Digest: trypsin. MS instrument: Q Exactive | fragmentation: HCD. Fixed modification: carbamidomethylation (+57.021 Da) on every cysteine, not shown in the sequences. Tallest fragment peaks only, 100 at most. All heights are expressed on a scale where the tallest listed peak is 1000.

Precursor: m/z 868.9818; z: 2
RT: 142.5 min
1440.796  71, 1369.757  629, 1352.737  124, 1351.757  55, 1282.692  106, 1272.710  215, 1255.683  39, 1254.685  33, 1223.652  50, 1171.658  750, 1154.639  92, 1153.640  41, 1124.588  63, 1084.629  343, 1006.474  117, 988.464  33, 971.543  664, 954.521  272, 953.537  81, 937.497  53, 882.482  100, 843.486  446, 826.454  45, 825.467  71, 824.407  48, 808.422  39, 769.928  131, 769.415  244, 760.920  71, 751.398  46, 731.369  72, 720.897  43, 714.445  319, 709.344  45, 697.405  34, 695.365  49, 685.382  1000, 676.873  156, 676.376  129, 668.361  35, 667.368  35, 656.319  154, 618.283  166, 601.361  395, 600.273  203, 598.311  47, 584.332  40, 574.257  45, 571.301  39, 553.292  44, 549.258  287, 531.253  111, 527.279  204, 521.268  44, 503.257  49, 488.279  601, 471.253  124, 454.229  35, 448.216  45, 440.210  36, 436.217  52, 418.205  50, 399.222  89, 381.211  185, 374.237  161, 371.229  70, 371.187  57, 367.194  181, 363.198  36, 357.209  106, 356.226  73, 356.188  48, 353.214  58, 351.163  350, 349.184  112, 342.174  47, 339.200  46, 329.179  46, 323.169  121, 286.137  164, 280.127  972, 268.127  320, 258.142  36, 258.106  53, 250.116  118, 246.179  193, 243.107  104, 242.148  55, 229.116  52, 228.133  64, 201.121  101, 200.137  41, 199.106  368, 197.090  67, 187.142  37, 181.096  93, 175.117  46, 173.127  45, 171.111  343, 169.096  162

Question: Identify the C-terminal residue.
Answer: That is lysine (K).

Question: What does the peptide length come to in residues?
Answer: 16 residues long.

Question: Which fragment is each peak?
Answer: y2 +VK 246.18; y3 +Q 374.24; y4 +N 488.28; y5 +L 601.36; y6 +L 714.45; y7 +E 843.49; y8 +Q 971.54; y9 +L 1084.63; y10 +S 1171.66; y11 +T 1272.71; y12 +P 1369.76; y12²⁺ 685.38; y13 +A 1440.80; y13²⁺ 720.90; y3-H2O 356.23; y3-NH3 357.21; y4-NH3 471.25; y5-NH3 584.33; y7-NH3 826.45; y8-H2O 953.54; y8-NH3 954.52; y10-H2O 1153.64; y10-NH3 1154.64; y11-H2O 1254.69; y11-NH3 1255.68; y12-H2O 1351.76; y12-NH3 1352.74; y12-H2O²⁺ 676.38; y12-NH3²⁺ 676.87; y14-NH3²⁺ 760.92; b3-NH3 280.13; b4-NH3 351.16; b5-NH3 448.22; b6-NH3 549.26; b10-NH3 1006.47; internal-AP 169.10; internal-PT-CO 171.11; internal-SL-CO 173.13; internal-PT-H2O 181.10; internal-PT 199.11; internal-LN-CO 200.14; internal-SL 201.12; internal-LN 228.13; internal-LQ 242.15; internal-NQ 243.11; internal-QE 258.11; internal-PTS-H2O 268.13; internal-PTS 286.14; internal-SLQ 329.18; internal-NQV 342.17; internal-LNQ 356.19; internal-PAPT 367.19; internal-LQE 371.19; internal-PTSL 399.22; internal-PAPTS 454.23; internal-PTSLQ 527.28; internal-PTSLQE 656.32

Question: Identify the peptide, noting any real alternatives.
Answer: {"QAPAPTSLQELLNQVK": "99%"}